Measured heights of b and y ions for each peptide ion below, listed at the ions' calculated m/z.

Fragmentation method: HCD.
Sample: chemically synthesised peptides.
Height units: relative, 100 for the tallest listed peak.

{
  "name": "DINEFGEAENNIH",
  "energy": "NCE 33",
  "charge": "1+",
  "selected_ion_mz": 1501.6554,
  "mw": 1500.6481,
  "mz": [156.077, 229.118, 269.161, 343.161, 383.204, 472.204, 497.247, 619.272, 626.289, 676.294, 697.326, 805.336, 826.369, 876.373, 883.390, 1005.416, 1030.459, 1233.502, 1273.544, 1346.586, 1386.628],
  "i": [100, 13, 31, 30, 39, 64, 63, 20, 42, 17, 54, 26, 12, 26, 43, 12, 19, 8, 9, 7, 5],
  "assignment": ["y1", "b2", "y2", "b3", "y3", "b4", "y4", "b5", "y5", "b6", "y6", "b7", "y7", "b8", "y8", "b9", "y9", "b11", "y11", "b12", "y12"]
}

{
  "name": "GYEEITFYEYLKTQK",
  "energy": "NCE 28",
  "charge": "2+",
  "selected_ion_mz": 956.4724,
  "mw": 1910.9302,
  "mz": [147.113, 221.092, 275.171, 350.135, 376.219, 479.177, 504.314, 592.261, 610.322, 617.398, 660.845, 693.309, 717.387, 780.461, 781.909, 840.377, 846.430, 909.504, 927.962, 1003.441, 1072.567, 1132.483, 1219.636, 1295.547, 1320.683, 1408.631, 1433.767, 1562.810],
  "i": [12, 50, 9, 41, 44, 100, 43, 23, 2, 19, 8, 19, 14, 28, 18, 11, 20, 38, 2, 4, 63, 2, 52, 3, 98, 2, 16, 6],
  "assignment": ["y1", "b2", "y2", "b3", "y3", "b4", "y4", "b5", "y9^2", "y5", "y10^2", "b6", "y11^2", "y6", "y12^2", "b7", "y13^2", "y7", "y14^2", "b8", "y8", "b9", "y9", "b10", "y10", "b11", "y11", "y12"]
}

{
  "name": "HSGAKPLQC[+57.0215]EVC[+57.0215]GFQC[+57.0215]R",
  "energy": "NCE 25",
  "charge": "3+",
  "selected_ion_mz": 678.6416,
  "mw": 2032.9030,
  "mz": [175.119, 225.098, 335.150, 410.227, 414.168, 463.208, 463.702, 481.252, 490.243, 554.764, 604.298, 608.239, 610.277, 667.298, 684.313, 691.389, 712.824, 777.337, 786.358, 819.447, 827.329, 841.384, 850.388, 905.413, 926.397, 930.403, 948.929, 1055.440, 1215.470, 1553.666],
  "i": [20, 55, 11, 14, 20, 18, 9, 7, 11, 39, 56, 7, 9, 73, 28, 16, 9, 25, 7, 12, 89, 12, 13, 62, 42, 9, 100, 20, 28, 7],
  "assignment": ["y1", "b2", "y2", "b8^2", "y6^2", "y3", "y7^2", "b5", "b9^2", "b10^2", "b11^2", "y9^2", "y4", "y5", "b12^2", "b7", "b13^2", "y12^2", "b14^2", "b8", "y6", "y13^2", "b15^2", "y15^2", "y7", "b16^2", "y16^2", "y8", "y9", "y12"]
}

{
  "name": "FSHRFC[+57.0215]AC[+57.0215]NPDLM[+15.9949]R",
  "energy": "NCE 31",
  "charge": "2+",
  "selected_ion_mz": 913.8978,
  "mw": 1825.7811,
  "mz": [175.119, 372.167, 435.238, 528.268, 590.742, 647.318, 696.782, 753.324, 835.367, 906.404, 1066.435, 1152.459, 1180.478, 1299.528, 1392.557, 1505.641],
  "i": [44, 5, 63, 24, 7, 11, 21, 10, 5, 40, 5, 16, 22, 6, 100, 5],
  "assignment": ["y1", "b3", "y3", "b4", "b9^2", "y5", "b11^2", "b12^2", "b6", "b7", "b8", "y9", "b9", "y10", "b11", "b12"]
}

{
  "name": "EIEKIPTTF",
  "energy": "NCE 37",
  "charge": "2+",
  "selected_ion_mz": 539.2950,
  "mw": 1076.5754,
  "mz": [166.086, 243.134, 267.134, 368.182, 372.177, 465.234, 500.271, 578.318, 613.356, 706.413, 811.456, 835.456],
  "i": [100, 8, 54, 3, 4, 43, 5, 9, 13, 4, 2, 5],
  "assignment": ["y1", "b2", "y2", "y3", "b3", "y4", "b4", "y5", "b5", "y6", "b7", "y7"]
}

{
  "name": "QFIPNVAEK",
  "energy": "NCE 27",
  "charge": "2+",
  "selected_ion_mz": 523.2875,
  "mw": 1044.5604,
  "mz": [147.113, 276.134, 329.182, 347.193, 385.724, 389.218, 446.261, 560.304, 600.314, 657.357, 770.441, 899.462, 917.509],
  "i": [4, 12, 36, 6, 4, 8, 2, 4, 1, 100, 22, 1, 3],
  "assignment": ["y1", "b2", "y6^2", "y3", "y7^2", "b3", "y4", "y5", "b5", "y6", "y7", "b8", "y8"]
}

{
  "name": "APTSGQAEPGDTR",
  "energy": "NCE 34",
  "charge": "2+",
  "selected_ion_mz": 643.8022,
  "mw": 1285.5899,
  "mz": [169.097, 175.119, 270.145, 276.167, 414.198, 448.215, 542.257, 545.268, 608.284, 613.294, 674.310, 742.337, 745.348, 873.406, 930.428, 1011.438, 1017.460, 1118.507],
  "i": [27, 6, 17, 100, 5, 5, 16, 82, 44, 7, 26, 12, 51, 15, 39, 6, 50, 44],
  "assignment": ["b2", "y1", "b3", "y2", "b5", "y4", "b6", "y5", "y12^2", "b7", "y6", "b8", "y7", "y8", "y9", "b11", "y10", "y11"]
}

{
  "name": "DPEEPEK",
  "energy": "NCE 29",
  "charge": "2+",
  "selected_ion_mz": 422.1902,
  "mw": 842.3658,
  "mz": [147.113, 213.087, 276.155, 342.130, 364.677, 373.208, 471.172, 502.251, 631.293, 728.346],
  "i": [65, 16, 4, 11, 100, 64, 5, 10, 44, 4],
  "assignment": ["y1", "b2", "y2", "b3", "y6^2", "y3", "b4", "y4", "y5", "y6"]
}

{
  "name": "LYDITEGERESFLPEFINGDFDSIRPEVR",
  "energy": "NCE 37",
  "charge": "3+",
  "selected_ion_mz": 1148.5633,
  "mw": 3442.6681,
  "mz": [175.119, 274.187, 277.155, 392.182, 428.754, 500.283, 559.801, 645.826, 759.389, 832.923, 856.500, 945.971, 1118.595, 1119.563, 1293.596, 1440.664, 1553.748, 1779.844],
  "i": [51, 100, 18, 39, 85, 40, 61, 8, 13, 16, 8, 16, 9, 13, 7, 13, 16, 9],
  "assignment": ["y1", "y2", "b2", "b3", "y7^2", "y4", "y9^2", "y11^2", "y13^2", "y14^2", "y7", "y16^2", "y9", "y19^2", "b11", "b12", "b13", "b15"]
}

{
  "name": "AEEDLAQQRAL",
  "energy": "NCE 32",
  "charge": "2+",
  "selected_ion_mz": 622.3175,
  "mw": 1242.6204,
  "mz": [132.102, 201.087, 203.139, 308.182, 330.130, 343.701, 359.240, 400.243, 445.157, 487.299, 521.252, 556.770, 558.241, 615.357, 629.278, 686.394, 757.336, 799.478, 885.395, 914.505, 1041.496, 1043.548, 1112.533, 1172.591],
  "i": [2, 59, 3, 1, 8, 1, 16, 1, 20, 31, 2, 1, 7, 53, 3, 100, 1, 38, 1, 41, 2, 44, 1, 1],
  "assignment": ["y1", "b2", "y2", "y5^2", "b3", "y6^2", "y3", "y7^2", "b4", "y4", "b9^2", "b10^2", "b5", "y5", "b6", "y6", "b7", "y7", "b8", "y8", "b9", "y9", "b10", "y10"]
}